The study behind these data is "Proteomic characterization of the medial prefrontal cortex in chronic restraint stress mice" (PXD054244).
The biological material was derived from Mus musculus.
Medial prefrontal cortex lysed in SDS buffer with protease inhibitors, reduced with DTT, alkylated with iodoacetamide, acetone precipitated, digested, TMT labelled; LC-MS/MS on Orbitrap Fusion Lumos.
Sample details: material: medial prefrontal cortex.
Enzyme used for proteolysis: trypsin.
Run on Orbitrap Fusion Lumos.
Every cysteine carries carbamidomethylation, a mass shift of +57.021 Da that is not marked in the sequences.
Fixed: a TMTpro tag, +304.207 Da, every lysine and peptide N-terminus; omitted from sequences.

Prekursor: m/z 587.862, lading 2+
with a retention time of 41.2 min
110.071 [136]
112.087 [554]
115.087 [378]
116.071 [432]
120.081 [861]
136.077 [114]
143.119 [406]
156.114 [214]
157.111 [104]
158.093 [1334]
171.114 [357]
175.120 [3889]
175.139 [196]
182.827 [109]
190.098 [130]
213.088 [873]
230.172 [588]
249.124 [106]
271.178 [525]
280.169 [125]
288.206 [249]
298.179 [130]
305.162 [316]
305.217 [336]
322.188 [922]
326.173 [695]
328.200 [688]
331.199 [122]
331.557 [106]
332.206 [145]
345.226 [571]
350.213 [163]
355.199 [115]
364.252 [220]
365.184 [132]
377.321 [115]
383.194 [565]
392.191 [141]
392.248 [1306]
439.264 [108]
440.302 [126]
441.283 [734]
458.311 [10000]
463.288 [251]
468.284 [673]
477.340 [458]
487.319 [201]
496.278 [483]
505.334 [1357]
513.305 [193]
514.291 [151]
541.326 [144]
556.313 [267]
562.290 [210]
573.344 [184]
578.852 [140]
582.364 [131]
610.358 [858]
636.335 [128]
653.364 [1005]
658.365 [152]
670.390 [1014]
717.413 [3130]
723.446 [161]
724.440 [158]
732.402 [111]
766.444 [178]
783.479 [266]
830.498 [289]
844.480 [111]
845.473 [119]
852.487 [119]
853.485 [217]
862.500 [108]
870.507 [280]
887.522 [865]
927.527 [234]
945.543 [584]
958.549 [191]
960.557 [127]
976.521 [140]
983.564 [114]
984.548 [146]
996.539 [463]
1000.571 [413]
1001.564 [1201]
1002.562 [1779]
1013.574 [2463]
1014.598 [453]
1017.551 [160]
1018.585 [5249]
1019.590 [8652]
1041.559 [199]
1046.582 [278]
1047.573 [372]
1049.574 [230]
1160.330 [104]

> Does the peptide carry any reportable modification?
Negative.

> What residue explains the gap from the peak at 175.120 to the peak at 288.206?
With a residue mass of 113.084, leucine or isoleucine (L/I) matches the gap of 113.086.

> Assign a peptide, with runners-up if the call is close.
- SLPDLGLR, probability 99%

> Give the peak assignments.
112.087 (imm. R-NH3), 143.119 (int(LG-CO)), 157.111 (y1-H2O), 158.093 (y1-NH3), 171.114 (int(LG)), 175.120 (y1), 213.088 (int(PD)), 271.178 (y2-NH3), 288.206 (y2), 305.217 (tag ion), 326.173 (int(LPD)), 328.200 (y3-NH3), 345.226 (y3), 364.252 (a1), 383.194 (int(PDLG)), 392.248 (b1), 440.302 (y4-H2O), 441.283 (y4-NH3), 458.311 (y4), 477.340 (a2), 487.319 (b2-H2O), 496.278 (int(PDLGL)), 505.334 (b2), 556.313 (y5-NH3), 573.344 (y5), 578.852 (precursor-H2O^2), 653.364 (y6-NH3), 670.390 (y6), 717.413 (b4), 766.444 (y7-NH3), 783.479 (y7), 830.498 (b5), 887.522 (b6)

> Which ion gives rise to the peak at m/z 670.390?
The ion at m/z 670.390 is y6, corresponding to the last 6 residues (PDLGLR), charge 1+.

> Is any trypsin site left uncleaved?
None were missed.

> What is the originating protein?
Pyruvate carboxylase, mitochondrial (Pc, Q05920), residues 356 to 363 (shared; other genes: 1).

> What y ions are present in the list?
y1, y2, y3, y4, y5, y6 and y7.